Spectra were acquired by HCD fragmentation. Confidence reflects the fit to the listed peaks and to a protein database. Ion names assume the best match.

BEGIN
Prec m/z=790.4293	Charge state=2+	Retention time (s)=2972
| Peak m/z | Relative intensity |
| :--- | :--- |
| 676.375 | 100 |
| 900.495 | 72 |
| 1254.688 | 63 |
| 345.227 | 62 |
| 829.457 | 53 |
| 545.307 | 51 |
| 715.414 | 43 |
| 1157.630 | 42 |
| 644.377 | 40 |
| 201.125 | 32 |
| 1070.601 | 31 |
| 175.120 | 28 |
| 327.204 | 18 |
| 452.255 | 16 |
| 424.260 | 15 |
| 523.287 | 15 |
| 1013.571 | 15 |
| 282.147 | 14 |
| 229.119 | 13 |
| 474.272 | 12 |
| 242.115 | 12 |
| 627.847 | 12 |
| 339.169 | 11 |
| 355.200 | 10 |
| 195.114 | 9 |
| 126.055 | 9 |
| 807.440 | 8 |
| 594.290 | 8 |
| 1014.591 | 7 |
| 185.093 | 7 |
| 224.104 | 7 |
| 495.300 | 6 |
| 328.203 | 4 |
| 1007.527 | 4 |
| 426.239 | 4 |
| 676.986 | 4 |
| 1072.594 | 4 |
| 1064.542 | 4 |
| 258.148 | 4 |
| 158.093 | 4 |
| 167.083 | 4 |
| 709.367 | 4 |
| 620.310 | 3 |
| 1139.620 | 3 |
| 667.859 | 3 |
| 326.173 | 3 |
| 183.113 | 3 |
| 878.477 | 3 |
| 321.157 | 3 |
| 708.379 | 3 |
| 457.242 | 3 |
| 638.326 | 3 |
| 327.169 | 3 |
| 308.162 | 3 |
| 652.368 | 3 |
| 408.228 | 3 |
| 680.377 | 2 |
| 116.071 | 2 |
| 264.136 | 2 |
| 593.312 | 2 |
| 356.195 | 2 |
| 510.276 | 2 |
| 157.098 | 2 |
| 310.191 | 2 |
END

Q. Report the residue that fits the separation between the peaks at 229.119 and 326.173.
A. The difference is 97.054, which corresponds to proline (P), residue mass 97.053.

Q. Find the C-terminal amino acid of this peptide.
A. That is arginine (R).

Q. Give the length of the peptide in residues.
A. Its length is 16 residues.

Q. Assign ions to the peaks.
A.
y14++	676.38
y9	900.50
y13	1254.69
y3	345.23
y8	829.46
y5	545.31
y7	715.41
y12	1157.63
y6	644.38
a2	201.13
y11	1070.60
y1	175.12
int. PPSGL	452.26
int. PPSGLA	523.29
y10	1013.57
int. PPS	282.15
b2	229.12
y4	474.27
int. PSG	242.12
y13++	627.85
int. PPSG	339.17
int. PSGL	355.20
int. PP	195.11
int. PS	185.09
int. PSG-H2O	224.10
y3-NH3	328.20
int. PSGLA	426.24
int. SGL	258.15
y1-NH3	158.09
int. PS-H2O	167.08
y12-H2O	1139.62
y14-NH3++	667.86
b3	326.17
y4-NH3	457.24
b3-H2O	308.16
int. PPS-H2O	264.14
int. GLAN	356.20
int. PS-CO	157.10

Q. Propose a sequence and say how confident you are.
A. N(+0.98)LPPSGLANAVAEGIR - 0.99